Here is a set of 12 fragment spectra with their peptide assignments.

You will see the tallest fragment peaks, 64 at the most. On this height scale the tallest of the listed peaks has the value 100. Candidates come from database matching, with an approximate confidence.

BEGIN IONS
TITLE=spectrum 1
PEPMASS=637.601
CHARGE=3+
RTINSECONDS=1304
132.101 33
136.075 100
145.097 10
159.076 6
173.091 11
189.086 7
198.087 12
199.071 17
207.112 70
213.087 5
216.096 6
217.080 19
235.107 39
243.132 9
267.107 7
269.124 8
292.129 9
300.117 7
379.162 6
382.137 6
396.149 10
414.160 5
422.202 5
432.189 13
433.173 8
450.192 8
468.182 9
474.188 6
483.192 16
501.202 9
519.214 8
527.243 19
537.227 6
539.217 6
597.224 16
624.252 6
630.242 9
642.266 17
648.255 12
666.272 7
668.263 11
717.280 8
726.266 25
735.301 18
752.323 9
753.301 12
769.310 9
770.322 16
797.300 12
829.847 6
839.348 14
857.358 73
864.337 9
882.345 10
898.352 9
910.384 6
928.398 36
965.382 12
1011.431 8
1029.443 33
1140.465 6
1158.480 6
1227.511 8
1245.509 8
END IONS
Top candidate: YAGSASESETASQDHEEL
Estimated probability: 0.99
Formula: C77H115N21O36
Ions assigned: 132.101: y1; 136.075: imm. Y; 145.097: int. TA-CO; 159.076: int. SA; 173.091: int. TA; 189.086: int. SE-CO; 198.087: int. SQ-H2O; 199.071: int. SE-H2O; 207.112: a2; 216.096: int. SQ; 217.080: int. SE; 235.107: b2; 243.132: y2-H2O; 267.107: int. HE; 292.129: b3; 379.162: b4; 396.149: int. HEE; 422.202: a5; 432.189: b5-H2O; 450.192: b5; 468.182: int. SQDH; 519.214: b6-H2O; 527.243: y4; 537.227: b6; 624.252: y5-H2O; 642.266: y5; 648.255: b7-H2O; 666.272: b7; 735.301: b8-H2O; 752.323: y6-H2O; 753.301: b8; 770.322: y6; 829.847: y16-H2O++; 839.348: y7-H2O; 857.358: y7; 864.337: b9-H2O; 882.345: b9; 910.384: y8-H2O; 928.398: y8; 965.382: b10-H2O; 1011.431: y9-H2O; 1029.443: y9; 1140.465: y10-H2O; 1158.480: y10; 1227.511: y11-H2O; 1245.509: y11

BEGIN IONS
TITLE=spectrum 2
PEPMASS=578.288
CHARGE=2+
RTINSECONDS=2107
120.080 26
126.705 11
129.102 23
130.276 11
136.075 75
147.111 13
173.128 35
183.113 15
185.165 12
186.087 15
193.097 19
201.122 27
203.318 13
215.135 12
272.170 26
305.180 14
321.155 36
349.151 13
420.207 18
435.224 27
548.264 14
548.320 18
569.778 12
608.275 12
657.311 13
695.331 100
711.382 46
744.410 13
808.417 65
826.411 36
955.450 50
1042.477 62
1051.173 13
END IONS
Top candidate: LSEDYLYPR
Estimated probability: 0.99
Formula: C53H78N12O17
Ions assigned: 136.075: imm. Y; 173.128: a2; 183.113: b2-H2O; 201.122: b2; 272.170: y2; 548.320: y4; 569.778: prec-NH3++; 711.382: y5; 826.411: y6; 955.450: y7; 1042.477: y8

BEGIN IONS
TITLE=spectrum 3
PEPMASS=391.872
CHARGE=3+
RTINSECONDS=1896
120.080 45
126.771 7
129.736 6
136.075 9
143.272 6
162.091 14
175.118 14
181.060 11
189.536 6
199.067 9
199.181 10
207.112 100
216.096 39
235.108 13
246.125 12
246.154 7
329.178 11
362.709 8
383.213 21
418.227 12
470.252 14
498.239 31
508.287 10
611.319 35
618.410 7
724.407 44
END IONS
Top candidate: SFSQLIDHAR
Estimated probability: 0.99
Formula: C51H80N16O16
Ions assigned: 120.080: imm. F; 175.118: y1; 207.112: a2; 216.096: int. SQ; 235.108: b2; 246.154: y2; 329.178: int. SQL; 362.709: y6++; 383.213: y3; 418.227: y7-NH3++; 470.252: y8++; 498.239: y4; 611.319: y5; 724.407: y6

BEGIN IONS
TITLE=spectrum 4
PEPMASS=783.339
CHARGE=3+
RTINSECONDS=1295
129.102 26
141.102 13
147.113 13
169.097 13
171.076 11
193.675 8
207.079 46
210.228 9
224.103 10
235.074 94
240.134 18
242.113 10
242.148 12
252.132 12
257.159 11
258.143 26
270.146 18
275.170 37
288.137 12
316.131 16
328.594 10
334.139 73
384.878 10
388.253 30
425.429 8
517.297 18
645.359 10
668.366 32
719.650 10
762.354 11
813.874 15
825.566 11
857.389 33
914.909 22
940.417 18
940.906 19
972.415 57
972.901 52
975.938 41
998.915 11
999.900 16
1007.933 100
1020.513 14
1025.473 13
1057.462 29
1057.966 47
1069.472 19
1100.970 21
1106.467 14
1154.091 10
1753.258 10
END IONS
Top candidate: M(ox)SVADDSM(ox)DSEKNNFQEIQK
Estimated probability: 0.99
Formula: C94H150N26O40S2
Ions assigned: 129.102: y1-H2O; 147.113: y1; 171.076: b2-CH4SO; 207.079: a2; 235.074: b2; 242.148: int. IQ; 257.159: y2-H2O; 258.143: y2-NH3; 270.146: b3-CH4SO; 275.170: y2; 316.131: b3-H2O; 334.139: b3; 388.253: y3; 517.297: y4; 645.359: y5; 813.874: y13++; 857.389: y14++; 914.909: y15++; 940.417: y16-CH4SO++; 972.415: y16++; 975.938: y17-CH4SO++; 998.915: y17-H2O++; 1007.933: y17++; 1020.513: y8; 1025.473: y18-CH4SO++; 1057.462: y18++; 1057.966: y18++ 13C; 1100.970: y19++

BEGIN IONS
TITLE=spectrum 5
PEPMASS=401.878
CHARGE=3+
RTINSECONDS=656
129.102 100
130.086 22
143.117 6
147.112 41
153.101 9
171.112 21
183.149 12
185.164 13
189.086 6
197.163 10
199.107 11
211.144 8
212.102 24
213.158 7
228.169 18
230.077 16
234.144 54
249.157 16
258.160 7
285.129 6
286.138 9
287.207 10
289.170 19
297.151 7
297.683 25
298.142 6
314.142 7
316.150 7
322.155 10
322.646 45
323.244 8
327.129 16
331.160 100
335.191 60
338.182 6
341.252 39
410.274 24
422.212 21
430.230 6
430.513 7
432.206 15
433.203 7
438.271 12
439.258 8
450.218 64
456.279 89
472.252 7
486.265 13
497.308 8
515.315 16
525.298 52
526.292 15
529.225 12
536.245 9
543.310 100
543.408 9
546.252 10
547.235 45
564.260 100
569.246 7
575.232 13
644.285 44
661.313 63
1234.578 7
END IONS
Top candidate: KVLDSPNDTSK
Estimated probability: 0.99
Formula: C50H86N14O20
Ions assigned: 129.102: y1-H2O; 130.086: y1-NH3; 147.112: y1; 185.164: int. VL-CO; 189.086: int. TS; 211.144: b2-NH3; 212.102: int. PN; 213.158: int. VL; 228.169: b2; 230.077: int. ND; 234.144: y2; 316.150: int. LDS; 322.155: y6-H2O++; 322.646: y6-NH3++; 323.244: b3-H2O; 327.129: int. PND; 331.160: y6++; 335.191: y3; 341.252: b3; 432.206: y4-H2O; 438.271: b4-H2O; 450.218: y4; 456.279: b4; 515.315: a5; 525.298: b5-H2O; 543.310: b5; 546.252: y5-H2O; 547.235: y5-NH3; 564.260: y5; 644.285: y6-NH3; 661.313: y6

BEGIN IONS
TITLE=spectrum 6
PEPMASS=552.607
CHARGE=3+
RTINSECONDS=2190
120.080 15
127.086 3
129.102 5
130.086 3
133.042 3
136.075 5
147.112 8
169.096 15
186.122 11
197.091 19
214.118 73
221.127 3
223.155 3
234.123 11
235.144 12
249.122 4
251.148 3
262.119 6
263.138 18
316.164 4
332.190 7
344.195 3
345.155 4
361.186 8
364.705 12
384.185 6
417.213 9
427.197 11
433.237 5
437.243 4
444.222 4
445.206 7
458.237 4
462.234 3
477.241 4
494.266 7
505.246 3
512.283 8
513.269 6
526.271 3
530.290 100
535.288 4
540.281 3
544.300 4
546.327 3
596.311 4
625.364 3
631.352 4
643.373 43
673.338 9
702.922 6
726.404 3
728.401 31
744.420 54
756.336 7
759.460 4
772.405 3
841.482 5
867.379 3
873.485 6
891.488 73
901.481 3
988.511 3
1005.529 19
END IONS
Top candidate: FPM(ox)LPAVQC(cam)GTGPHK
Estimated probability: 0.90
Formula: C73H114N20O20S2
Ions assigned: 120.080: imm. F; 129.102: y1-H2O; 130.086: y1-NH3; 133.042: imm. C(cam); 147.112: y1; 505.246: b4; 596.311: y6; 673.338: b6; 756.336: y7; 772.405: b7; 867.379: y8-NH3

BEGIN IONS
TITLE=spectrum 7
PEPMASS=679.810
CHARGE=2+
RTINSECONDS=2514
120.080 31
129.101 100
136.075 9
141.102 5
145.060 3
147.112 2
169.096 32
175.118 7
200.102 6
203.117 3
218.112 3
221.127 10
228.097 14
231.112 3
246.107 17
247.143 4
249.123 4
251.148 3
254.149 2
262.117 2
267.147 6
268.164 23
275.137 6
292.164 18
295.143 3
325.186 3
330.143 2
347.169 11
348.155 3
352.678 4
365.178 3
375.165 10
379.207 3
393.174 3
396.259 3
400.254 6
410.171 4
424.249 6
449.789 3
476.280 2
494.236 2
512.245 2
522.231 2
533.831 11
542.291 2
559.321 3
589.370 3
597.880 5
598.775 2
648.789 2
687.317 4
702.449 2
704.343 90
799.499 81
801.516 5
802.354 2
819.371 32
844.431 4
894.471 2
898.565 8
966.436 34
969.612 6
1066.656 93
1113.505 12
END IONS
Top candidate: SGTFFDPNNGFR
Estimated probability: 0.99
Formula: C61H83N17O19
Ions assigned: 120.080: imm. F; 145.060: b2; 175.118: y1; 218.112: a3; 228.097: b3-H2O; 246.107: b3; 352.678: y6++; 365.178: a4; 375.165: b4-H2O; 379.207: y3; 393.174: b4; 410.171: int. FFD; 522.231: b5-H2O; 598.775: y10-H2O++; 687.317: y6-NH3; 704.343: y6; 819.371: y7; 966.436: y8; 1113.505: y9

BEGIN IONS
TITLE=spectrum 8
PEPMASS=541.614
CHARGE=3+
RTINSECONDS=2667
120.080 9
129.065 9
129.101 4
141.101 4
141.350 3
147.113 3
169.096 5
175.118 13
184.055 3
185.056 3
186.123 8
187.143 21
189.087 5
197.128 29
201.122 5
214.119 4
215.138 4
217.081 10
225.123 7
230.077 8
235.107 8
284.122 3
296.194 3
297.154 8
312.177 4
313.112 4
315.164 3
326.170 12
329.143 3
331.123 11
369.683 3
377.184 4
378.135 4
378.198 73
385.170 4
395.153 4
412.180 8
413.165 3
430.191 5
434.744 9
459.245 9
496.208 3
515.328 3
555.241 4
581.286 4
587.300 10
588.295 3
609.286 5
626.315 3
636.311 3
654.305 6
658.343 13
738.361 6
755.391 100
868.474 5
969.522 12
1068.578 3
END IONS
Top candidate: (pyro)-QITDNVTIPAQFHR
Estimated probability: 0.99
Formula: C72H111N21O22
Ions assigned: 120.080: imm. F; 141.101: int. PA-CO; 169.096: int. PA; 175.118: y1; 186.123: int. NV-CO; 187.143: int. IT-CO; 189.087: int. TD-CO; 197.128: a2; 201.122: int. VT; 214.119: int. NV; 215.138: int. IT; 217.081: int. TD; 225.123: b2; 230.077: int. DN; 297.154: int. PAQ; 312.177: y2; 313.112: int. TDN-H2O; 315.164: int. NVT; 326.170: b3; 329.143: int. DNV; 331.123: int. TDN; 369.683: y6-NH3++; 378.198: y6++; 430.191: int. TDNV; 434.744: y7++; 459.245: y3; 555.241: b5; 587.300: y4; 626.315: a6; 654.305: b6; 658.343: y5; 738.361: y6-NH3; 755.391: y6; 868.474: y7; 969.522: y8; 1068.578: y9

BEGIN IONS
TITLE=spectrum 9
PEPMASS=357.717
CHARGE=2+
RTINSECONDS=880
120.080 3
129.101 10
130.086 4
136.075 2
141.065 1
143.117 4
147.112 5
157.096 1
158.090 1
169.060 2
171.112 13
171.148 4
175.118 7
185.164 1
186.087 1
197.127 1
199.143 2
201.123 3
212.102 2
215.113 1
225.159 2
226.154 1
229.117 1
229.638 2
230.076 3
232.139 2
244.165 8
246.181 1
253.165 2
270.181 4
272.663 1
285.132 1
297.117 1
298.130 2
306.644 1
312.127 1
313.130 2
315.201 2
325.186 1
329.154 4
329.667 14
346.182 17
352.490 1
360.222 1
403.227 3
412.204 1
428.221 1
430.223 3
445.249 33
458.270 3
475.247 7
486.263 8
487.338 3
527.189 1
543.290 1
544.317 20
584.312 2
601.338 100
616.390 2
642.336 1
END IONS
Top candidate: IGVVNGR
Estimated probability: 0.99
Formula: C30H55N11O9
Ions assigned: 129.101: int. GV-CO; 143.117: a2; 157.096: int. GV; 158.090: y1-NH3; 171.112: b2; 171.148: int. VV-CO; 175.118: y1; 199.143: int. VV; 215.113: y2-NH3; 232.139: y2; 270.181: b3; 272.663: y5++; 329.154: y3-NH3; 346.182: y3; 428.221: y4-NH3; 445.249: y4; 544.317: y5; 584.312: y6-NH3; 601.338: y6

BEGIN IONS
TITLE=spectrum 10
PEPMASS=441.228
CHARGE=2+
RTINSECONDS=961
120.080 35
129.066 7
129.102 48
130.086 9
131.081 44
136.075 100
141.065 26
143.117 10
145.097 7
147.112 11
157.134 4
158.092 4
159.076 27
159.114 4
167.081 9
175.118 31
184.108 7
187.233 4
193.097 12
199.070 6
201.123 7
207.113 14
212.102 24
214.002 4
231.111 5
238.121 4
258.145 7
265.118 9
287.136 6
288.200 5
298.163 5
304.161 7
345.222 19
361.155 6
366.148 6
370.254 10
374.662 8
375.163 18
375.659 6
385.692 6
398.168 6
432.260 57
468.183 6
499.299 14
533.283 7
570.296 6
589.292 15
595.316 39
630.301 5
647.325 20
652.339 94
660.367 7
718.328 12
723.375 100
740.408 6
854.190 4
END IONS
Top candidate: GTAGYSGIR
Estimated probability: 0.99
Formula: C37H60N12O13
Ions assigned: 129.066: int. AG; 131.081: a2; 136.075: imm. Y; 141.065: b2-H2O; 158.092: y1-NH3; 159.076: b2; 175.118: y1; 212.102: b3-H2O; 258.145: int. SGI; 287.136: b4; 288.200: y2; 298.163: y5++; 345.222: y3; 432.260: y4; 595.316: y5; 652.339: y6; 723.375: y7

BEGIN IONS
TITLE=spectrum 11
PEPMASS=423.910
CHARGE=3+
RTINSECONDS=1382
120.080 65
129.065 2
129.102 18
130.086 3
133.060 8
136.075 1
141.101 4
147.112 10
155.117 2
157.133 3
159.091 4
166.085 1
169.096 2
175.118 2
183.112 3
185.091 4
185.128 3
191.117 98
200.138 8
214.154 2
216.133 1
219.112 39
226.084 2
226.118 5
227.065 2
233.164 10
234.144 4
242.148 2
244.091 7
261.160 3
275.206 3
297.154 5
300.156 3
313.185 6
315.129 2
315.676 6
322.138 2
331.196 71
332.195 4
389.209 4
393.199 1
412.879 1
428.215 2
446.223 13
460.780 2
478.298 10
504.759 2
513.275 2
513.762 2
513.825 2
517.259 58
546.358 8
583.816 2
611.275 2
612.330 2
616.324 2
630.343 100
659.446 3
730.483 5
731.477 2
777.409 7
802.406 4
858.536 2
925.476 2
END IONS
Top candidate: DQAPQAISALKK
Estimated probability: 0.90
Formula: C55H96N16O18
Ions assigned: 129.102: y1-H2O; 130.086: y1-NH3; 147.112: y1; 226.084: b2-H2O; 227.065: b2-NH3; 244.091: b2; 275.206: y2; 315.129: b3; 478.298: y9++; 546.358: y5; 611.275: b6; 659.446: y6; 730.483: y7; 858.536: y8

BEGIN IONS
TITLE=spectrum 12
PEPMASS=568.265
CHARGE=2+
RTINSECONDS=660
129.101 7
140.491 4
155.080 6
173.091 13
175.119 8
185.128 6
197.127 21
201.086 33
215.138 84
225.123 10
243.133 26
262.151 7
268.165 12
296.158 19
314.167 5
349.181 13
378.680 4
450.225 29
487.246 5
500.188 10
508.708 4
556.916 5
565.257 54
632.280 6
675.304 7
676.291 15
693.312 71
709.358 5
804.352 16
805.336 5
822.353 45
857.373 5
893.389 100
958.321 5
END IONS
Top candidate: ELAEQDTSSR
Estimated probability: 0.99
Formula: C44H74N14O21
Ions assigned: 173.091: int. AE-CO; 175.119: y1; 185.128: int. LA; 201.086: int. AE; 215.138: a2; 225.123: b2-H2O; 243.133: b2; 262.151: y2; 296.158: b3-H2O; 314.167: b3; 349.181: y3; 450.225: y4; 565.257: y5; 675.304: y6-H2O; 676.291: y6-NH3; 693.312: y6; 804.352: y7-H2O; 805.336: y7-NH3; 822.353: y7; 893.389: y8

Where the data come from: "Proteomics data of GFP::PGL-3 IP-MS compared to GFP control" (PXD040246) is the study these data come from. Organism of origin: Caenorhabditis elegans. Conditions of this sample: material: embryos; treatment: heat stress (26 °C); extract: GFP-Trap immunoprecipitation. Digested with trypsin. Acquired on Orbitrap Exploris 480 with HCD.